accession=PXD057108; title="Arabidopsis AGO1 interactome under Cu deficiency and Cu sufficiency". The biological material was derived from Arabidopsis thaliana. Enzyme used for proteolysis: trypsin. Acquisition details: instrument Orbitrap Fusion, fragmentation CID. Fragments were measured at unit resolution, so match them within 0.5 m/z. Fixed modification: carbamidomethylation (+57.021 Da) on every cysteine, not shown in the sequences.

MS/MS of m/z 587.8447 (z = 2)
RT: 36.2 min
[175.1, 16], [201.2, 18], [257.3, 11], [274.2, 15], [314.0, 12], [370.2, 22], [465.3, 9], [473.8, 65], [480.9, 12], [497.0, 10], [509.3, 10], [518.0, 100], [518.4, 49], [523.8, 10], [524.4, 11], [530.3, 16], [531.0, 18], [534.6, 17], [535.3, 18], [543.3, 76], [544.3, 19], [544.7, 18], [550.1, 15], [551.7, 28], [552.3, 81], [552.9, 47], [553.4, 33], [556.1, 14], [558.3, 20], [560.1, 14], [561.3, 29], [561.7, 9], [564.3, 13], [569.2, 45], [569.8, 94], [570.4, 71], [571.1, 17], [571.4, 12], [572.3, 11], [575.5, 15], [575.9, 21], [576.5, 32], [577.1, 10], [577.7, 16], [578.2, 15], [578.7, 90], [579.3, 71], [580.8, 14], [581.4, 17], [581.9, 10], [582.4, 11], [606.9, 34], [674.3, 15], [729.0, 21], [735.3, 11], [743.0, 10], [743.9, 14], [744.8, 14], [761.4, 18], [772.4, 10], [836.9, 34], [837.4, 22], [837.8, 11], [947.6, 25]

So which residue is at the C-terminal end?
It is arginine (R).

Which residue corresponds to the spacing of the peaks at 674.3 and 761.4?
The peaks are 87.1 apart, matching serine (S) with residue mass 87.0.

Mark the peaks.
578.7 parent-18^2; 561.3 y5; 947.6 y9; 761.4 y7; 175.1 y1; 674.3 y6; 523.8 y10^2

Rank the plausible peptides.
KVSVSLSEGIR 99%

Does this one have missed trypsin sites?
Missed cleavage count: 1; located after K1.

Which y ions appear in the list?
y1, y5, y6, y7, y9 and y10.

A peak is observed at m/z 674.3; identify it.
The ion y6 gives the peak at m/z 674.3; it corresponds to the last 6 residues (LSEGIR), charge 1+.